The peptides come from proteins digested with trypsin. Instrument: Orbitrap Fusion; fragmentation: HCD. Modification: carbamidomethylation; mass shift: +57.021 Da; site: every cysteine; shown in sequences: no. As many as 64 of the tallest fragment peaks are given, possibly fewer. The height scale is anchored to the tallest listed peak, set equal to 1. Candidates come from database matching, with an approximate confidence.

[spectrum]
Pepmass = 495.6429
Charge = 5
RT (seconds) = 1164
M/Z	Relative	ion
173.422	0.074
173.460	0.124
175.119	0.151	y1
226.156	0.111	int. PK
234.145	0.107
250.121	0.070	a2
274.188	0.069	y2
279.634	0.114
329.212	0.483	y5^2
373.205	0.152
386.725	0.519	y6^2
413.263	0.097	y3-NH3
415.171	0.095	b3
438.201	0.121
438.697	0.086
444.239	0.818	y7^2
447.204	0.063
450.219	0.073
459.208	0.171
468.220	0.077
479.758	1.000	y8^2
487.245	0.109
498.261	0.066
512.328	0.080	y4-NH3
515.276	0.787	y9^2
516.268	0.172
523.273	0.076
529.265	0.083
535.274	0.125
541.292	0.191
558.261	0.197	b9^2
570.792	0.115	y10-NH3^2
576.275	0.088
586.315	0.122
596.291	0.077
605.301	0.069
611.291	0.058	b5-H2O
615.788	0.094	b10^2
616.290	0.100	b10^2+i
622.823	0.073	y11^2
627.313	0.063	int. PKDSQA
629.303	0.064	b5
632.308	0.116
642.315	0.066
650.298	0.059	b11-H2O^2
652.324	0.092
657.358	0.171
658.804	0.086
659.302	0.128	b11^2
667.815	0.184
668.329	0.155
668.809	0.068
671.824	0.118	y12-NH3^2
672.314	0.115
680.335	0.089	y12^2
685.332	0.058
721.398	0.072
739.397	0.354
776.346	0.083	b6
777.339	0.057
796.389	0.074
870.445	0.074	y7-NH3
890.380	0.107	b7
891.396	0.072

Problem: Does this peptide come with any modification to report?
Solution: Yes (oxidation on M6).

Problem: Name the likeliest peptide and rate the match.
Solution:
* NYHTLM(ox)NPKDSQAADDQVRVR (confidence 0.99)